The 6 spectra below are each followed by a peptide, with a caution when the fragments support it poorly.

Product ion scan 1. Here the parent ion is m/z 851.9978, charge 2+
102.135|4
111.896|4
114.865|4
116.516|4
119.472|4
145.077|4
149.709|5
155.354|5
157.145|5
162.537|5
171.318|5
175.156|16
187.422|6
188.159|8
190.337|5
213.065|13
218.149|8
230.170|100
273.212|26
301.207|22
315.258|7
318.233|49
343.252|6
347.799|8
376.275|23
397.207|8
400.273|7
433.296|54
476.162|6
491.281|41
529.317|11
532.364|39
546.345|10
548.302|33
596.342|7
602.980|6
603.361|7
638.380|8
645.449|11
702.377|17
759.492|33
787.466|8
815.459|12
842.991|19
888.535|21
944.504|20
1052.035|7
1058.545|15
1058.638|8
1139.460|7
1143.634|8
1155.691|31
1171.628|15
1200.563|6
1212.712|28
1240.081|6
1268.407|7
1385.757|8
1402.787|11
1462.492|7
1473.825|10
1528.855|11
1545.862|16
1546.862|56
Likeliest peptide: [TMT6plex]-AW[Trp->Kynurenin]GPGLEGGIVGK[TMT6plex] (0.90)
Peak identities:
102.135|4 <unknown>
111.896|4 <unknown>
114.865|4 <unknown>
116.516|4 <unknown>
119.472|4 <unknown>
145.077|4 <unknown>
149.709|5 <unknown>
155.354|5 <unknown>
157.145|5 <unknown>
162.537|5 <unknown>
171.318|5 <unknown>
175.156|16 <unknown>
187.422|6 <unknown>
188.159|8 <unknown>
190.337|5 <unknown>
213.065|13 <unknown>
218.149|8 <unknown>
230.170|100 <tag ion>
273.212|26 <a1>
301.207|22 <b1>
315.258|7 <unknown>
318.233|49 <unknown>
343.252|6 <unknown>
347.799|8 <unknown>
376.275|23 <y1>
397.207|8 <int. PGLE>
400.273|7 <unknown>
433.296|54 <y2>
476.162|6 <unknown>
491.281|41 <b2>
529.317|11 <unknown>
532.364|39 <y3>
546.345|10 <unknown>
548.302|33 <b3>
596.342|7 <unknown>
602.980|6 <unknown>
603.361|7 <unknown>
638.380|8 <unknown>
645.449|11 <y4>
702.377|17 <b5>
759.492|33 <y6>
787.466|8 <a6>
815.459|12 <b6>
842.991|19 <p-H2O(2+)>
888.535|21 <y7>
944.504|20 <b7>
1052.035|7 <unknown>
1058.545|15 <b9>
1058.638|8 <y9>
1139.460|7 <unknown>
1143.634|8 <a10>
1155.691|31 <y10>
1171.628|15 <b10>
1200.563|6 <unknown>
1212.712|28 <y11>
1240.081|6 <unknown>
1268.407|7 <unknown>
1385.757|8 <y12-NH3>
1402.787|11 <y12>
1462.492|7 <unknown>
1473.825|10 <unknown>
1528.855|11 <unknown>
1545.862|16 <unknown>
1546.862|56 <unknown>

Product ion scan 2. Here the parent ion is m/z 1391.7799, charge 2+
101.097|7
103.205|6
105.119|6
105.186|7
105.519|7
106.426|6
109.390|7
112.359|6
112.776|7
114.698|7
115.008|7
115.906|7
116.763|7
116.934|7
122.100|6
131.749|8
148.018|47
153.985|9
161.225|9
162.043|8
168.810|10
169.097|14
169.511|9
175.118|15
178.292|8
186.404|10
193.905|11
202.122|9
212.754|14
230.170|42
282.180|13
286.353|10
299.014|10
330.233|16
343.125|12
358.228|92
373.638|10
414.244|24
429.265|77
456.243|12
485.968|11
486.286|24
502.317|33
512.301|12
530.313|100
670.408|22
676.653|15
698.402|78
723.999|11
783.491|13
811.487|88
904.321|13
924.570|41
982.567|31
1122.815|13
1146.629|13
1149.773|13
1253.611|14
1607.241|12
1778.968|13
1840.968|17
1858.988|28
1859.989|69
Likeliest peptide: [TMT6plex]-QATPALIPTETTALYPSSALLPAAR (0.90)
Peak identities:
101.097|7 <unknown>
103.205|6 <unknown>
105.119|6 <unknown>
105.186|7 <unknown>
105.519|7 <unknown>
106.426|6 <unknown>
109.390|7 <unknown>
112.359|6 <unknown>
112.776|7 <unknown>
114.698|7 <unknown>
115.008|7 <unknown>
115.906|7 <unknown>
116.763|7 <unknown>
116.934|7 <unknown>
122.100|6 <unknown>
131.749|8 <unknown>
148.018|47 <unknown>
153.985|9 <unknown>
161.225|9 <unknown>
162.043|8 <unknown>
168.810|10 <unknown>
169.097|14 <int. PA>
169.511|9 <unknown>
175.118|15 <y1>
178.292|8 <unknown>
186.404|10 <unknown>
193.905|11 <unknown>
202.122|9 <unknown>
212.754|14 <unknown>
230.170|42 <tag ion>
282.180|13 <int. PAL>
286.353|10 <unknown>
299.014|10 <unknown>
330.233|16 <a1>
343.125|12 <unknown>
358.228|92 <b1>
373.638|10 <unknown>
414.244|24 <y4>
429.265|77 <b2>
456.243|12 <int. PSSAL>
485.968|11 <unknown>
486.286|24 <unknown>
502.317|33 <a3>
512.301|12 <b3-H2O>
530.313|100 <b3>
670.408|22 <a5>
676.653|15 <unknown>
698.402|78 <b5>
723.999|11 <unknown>
783.491|13 <a6>
811.487|88 <b6>
904.321|13 <unknown>
924.570|41 <b7>
982.567|31 <y10>
1122.815|13 <unknown>
1146.629|13 <unknown>
1149.773|13 <unknown>
1253.611|14 <unknown>
1607.241|12 <unknown>
1778.968|13 <unknown>
1840.968|17 <y18-H2O>
1858.988|28 <y18>
1859.989|69 <unknown>

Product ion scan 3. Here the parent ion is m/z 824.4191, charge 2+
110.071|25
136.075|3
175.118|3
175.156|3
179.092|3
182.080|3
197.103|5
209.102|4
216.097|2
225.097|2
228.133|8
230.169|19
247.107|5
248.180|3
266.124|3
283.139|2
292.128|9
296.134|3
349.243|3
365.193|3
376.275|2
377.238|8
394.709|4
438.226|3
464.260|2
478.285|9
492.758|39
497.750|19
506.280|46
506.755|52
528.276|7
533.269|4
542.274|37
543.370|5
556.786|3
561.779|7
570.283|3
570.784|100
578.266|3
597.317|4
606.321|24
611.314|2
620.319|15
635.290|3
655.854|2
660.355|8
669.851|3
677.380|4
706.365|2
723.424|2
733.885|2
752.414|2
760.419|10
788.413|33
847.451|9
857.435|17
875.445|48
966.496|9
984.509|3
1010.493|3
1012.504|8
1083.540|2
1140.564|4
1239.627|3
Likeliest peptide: [TMT6plex]-FEPGQSHAGVVQY (0.99)
Peak identities:
110.071|25 <H immonium>
136.075|3 <Y immonium>
175.118|3 <unknown>
175.156|3 <unknown>
179.092|3 <unknown>
182.080|3 <y1>
197.103|5 <int. SH-CO>
209.102|4 <int. HA>
216.097|2 <int. QS>
225.097|2 <int. SH>
228.133|8 <int. VQ>
230.169|19 <tag ion>
247.107|5 <unknown>
248.180|3 <unknown>
266.124|3 <int. HAG>
283.139|2 <int. PGQ>
292.128|9 <y2-H2O>
296.134|3 <int. SHA>
349.243|3 <a1>
365.193|3 <int. HAGV>
376.275|2 <unknown>
377.238|8 <b1>
394.709|4 <unknown>
438.226|3 <unknown>
464.260|2 <unknown>
478.285|9 <a2>
492.758|39 <unknown>
497.750|19 <b7-H2O(2+)>
506.280|46 <b2>
506.755|52 <b7(2+)>
528.276|7 <unknown>
533.269|4 <b8-H2O(2+)>
542.274|37 <b8(2+)>
543.370|5 <unknown>
556.786|3 <unknown>
561.779|7 <b9-H2O(2+)>
570.283|3 <unknown>
570.784|100 <b9(2+)>
578.266|3 <int. PGQSHA>
597.317|4 <unknown>
606.321|24 <unknown>
611.314|2 <b10-H2O(2+)>
620.319|15 <b10(2+)>
635.290|3 <unknown>
655.854|2 <unknown>
660.355|8 <b4>
669.851|3 <b11(2+)>
677.380|4 <unknown>
706.365|2 <unknown>
723.424|2 <unknown>
733.885|2 <b12(2+)>
752.414|2 <unknown>
760.419|10 <a5>
788.413|33 <b5>
847.451|9 <a6>
857.435|17 <b6-H2O>
875.445|48 <b6>
966.496|9 <unknown>
984.509|3 <a7>
1010.493|3 <unknown>
1012.504|8 <b7>
1083.540|2 <b8>
1140.564|4 <b9>
1239.627|3 <b10>

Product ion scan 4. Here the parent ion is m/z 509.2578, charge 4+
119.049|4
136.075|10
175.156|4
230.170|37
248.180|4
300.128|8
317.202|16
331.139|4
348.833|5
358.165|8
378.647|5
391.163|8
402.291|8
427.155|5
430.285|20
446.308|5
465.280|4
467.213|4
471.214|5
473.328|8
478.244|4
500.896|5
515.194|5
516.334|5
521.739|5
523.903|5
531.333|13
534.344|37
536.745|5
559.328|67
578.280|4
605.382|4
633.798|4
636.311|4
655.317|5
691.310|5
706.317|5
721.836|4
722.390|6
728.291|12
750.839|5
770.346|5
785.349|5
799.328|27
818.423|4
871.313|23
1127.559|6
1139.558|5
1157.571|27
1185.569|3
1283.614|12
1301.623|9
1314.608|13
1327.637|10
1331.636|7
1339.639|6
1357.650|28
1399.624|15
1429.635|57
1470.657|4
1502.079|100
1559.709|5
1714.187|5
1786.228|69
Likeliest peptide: no confident match

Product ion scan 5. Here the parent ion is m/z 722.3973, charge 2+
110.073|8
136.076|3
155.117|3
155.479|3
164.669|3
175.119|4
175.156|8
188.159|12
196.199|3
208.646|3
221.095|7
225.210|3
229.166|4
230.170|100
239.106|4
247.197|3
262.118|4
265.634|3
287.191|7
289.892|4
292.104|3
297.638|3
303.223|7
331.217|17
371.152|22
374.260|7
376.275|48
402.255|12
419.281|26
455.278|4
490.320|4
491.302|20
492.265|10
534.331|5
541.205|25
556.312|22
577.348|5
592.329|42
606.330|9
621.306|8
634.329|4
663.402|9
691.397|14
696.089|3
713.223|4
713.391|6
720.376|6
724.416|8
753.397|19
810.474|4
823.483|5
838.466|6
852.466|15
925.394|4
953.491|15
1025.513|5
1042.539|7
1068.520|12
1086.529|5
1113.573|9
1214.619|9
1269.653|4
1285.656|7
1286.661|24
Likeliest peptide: [TMT6plex]-TAW[Trp->Kynurenin]VFDDK[TMT6plex] (0.90)
Peak identities:
110.073|8 <unknown>
136.076|3 <unknown>
155.117|3 <unknown>
155.479|3 <unknown>
164.669|3 <unknown>
175.119|4 <unknown>
175.156|8 <unknown>
188.159|12 <unknown>
196.199|3 <unknown>
208.646|3 <unknown>
221.095|7 <unknown>
225.210|3 <unknown>
229.166|4 <unknown>
230.170|100 <tag ion>
239.106|4 <unknown>
247.197|3 <unknown>
262.118|4 <unknown>
265.634|3 <unknown>
287.191|7 <unknown>
289.892|4 <unknown>
292.104|3 <unknown>
297.638|3 <unknown>
303.223|7 <a1>
331.217|17 <b1>
371.152|22 <unknown>
374.260|7 <a2>
376.275|48 <y1>
402.255|12 <b2>
419.281|26 <unknown>
455.278|4 <unknown>
490.320|4 <unknown>
491.302|20 <y2>
492.265|10 <unknown>
534.331|5 <unknown>
541.205|25 <unknown>
556.312|22 <unknown>
577.348|5 <unknown>
592.329|42 <b3>
606.330|9 <y3>
621.306|8 <unknown>
634.329|4 <unknown>
663.402|9 <a4>
691.397|14 <b4>
696.089|3 <unknown>
713.223|4 <unknown>
713.391|6 <p-H2O(2+)>
720.376|6 <unknown>
724.416|8 <unknown>
753.397|19 <y4>
810.474|4 <a5>
823.483|5 <unknown>
838.466|6 <b5>
852.466|15 <y5>
925.394|4 <unknown>
953.491|15 <b6>
1025.513|5 <y6-NH3>
1042.539|7 <y6>
1068.520|12 <b7>
1086.529|5 <unknown>
1113.573|9 <y7>
1214.619|9 <unknown>
1269.653|4 <unknown>
1285.656|7 <unknown>
1286.661|24 <unknown>

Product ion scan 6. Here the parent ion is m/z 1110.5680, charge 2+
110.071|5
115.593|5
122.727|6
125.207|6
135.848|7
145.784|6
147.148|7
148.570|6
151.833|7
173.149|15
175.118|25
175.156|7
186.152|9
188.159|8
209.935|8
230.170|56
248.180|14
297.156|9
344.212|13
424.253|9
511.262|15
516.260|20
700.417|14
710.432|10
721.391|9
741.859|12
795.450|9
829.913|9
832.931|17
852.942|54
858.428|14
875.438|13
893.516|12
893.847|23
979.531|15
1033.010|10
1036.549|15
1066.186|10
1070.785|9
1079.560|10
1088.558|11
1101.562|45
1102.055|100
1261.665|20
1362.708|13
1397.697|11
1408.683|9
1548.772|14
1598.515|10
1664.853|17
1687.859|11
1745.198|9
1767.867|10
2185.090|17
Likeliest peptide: [TMT6plex]-NGDRGETGPAGP[Oxidation]AGPIGPAGAR (0.70) or another sequence or form (0.30)
Peak identities:
110.071|5 <unknown>
115.593|5 <unknown>
122.727|6 <unknown>
125.207|6 <unknown>
135.848|7 <unknown>
145.784|6 <unknown>
147.148|7 <unknown>
148.570|6 <unknown>
151.833|7 <unknown>
173.149|15 <unknown>
175.118|25 <y1>
175.156|7 <unknown>
186.152|9 <unknown>
188.159|8 <unknown>
209.935|8 <unknown>
230.170|56 <tag ion>
248.180|14 <unknown>
297.156|9 <int. PAGA>
344.212|13 <b1>
424.253|9 <unknown>
511.262|15 <y6-NH3>
516.260|20 <b3>
700.417|14 <unknown>
710.432|10 <unknown>
721.391|9 <y8-NH3>
741.859|12 <b14(2+)>
795.450|9 <y9>
829.913|9 <unknown>
832.931|17 <unknown>
852.942|54 <y19(2+)>
858.428|14 <b6>
875.438|13 <b17(2+)>
893.516|12 <unknown>
893.847|23 <unknown>
979.531|15 <y11>
1033.010|10 <unknown>
1036.549|15 <y12>
1066.186|10 <unknown>
1070.785|9 <unknown>
1079.560|10 <unknown>
1088.558|11 <unknown>
1101.562|45 <p-H2O(2+)>
1102.055|100 <p-NH3(2+)>
1261.665|20 <y15>
1362.708|13 <y16>
1397.697|11 <unknown>
1408.683|9 <unknown>
1548.772|14 <y18>
1598.515|10 <unknown>
1664.853|17 <unknown>
1687.859|11 <y19-NH3>
1745.198|9 <unknown>
1767.867|10 <unknown>
2185.090|17 <unknown>

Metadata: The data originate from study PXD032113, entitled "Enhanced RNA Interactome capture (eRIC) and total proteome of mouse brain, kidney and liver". Species of origin: Mus musculus. Protease: trypsin. Acquired on Orbitrap Fusion Lumos.